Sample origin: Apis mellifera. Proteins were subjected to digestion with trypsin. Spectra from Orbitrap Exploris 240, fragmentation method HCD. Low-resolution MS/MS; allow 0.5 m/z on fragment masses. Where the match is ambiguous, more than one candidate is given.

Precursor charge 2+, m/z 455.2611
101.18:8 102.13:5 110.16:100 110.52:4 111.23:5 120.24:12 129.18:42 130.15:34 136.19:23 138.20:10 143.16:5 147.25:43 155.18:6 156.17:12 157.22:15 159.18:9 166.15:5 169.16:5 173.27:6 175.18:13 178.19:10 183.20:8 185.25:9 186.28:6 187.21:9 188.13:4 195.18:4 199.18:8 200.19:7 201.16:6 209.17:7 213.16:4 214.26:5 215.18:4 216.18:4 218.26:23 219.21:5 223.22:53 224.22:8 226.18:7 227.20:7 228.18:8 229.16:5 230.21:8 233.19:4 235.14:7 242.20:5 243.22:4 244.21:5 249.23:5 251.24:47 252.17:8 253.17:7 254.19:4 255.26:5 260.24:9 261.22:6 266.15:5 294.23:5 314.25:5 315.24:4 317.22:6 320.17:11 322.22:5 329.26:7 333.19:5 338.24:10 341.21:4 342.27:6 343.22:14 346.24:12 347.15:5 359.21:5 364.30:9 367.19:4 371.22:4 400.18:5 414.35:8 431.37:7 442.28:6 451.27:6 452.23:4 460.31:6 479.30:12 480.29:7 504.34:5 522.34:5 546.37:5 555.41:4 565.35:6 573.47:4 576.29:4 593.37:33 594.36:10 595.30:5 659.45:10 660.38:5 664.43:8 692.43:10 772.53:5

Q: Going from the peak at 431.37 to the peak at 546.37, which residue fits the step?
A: Gap 115.00: aspartate (D), residue mass 115.03.

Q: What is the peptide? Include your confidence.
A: HLIDNVAK
Conf.: firm

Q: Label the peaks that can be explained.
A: y(1) = 147.25 | y(2) = 218.26 | y(3) = 317.22 | y(4) = 431.37 | y(5) = 546.37 | y(6) = 659.45 | y(7) = 772.53 | b(2) = 251.24 | b(3) = 364.30 | b(4) = 479.30 | b(5) = 593.37 | b(6) = 692.43 | y(1)-H2O = 129.18 | y(4)-NH3 = 414.35 | b(2)-H2O = 233.19 | b(3)-H2O = 346.24 | a(2) = 223.22 | b(5) M+1 = 594.36 | y(6) M+1 = 660.38

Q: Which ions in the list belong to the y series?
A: y1, y2, y3, y4, y5, y6 and y7.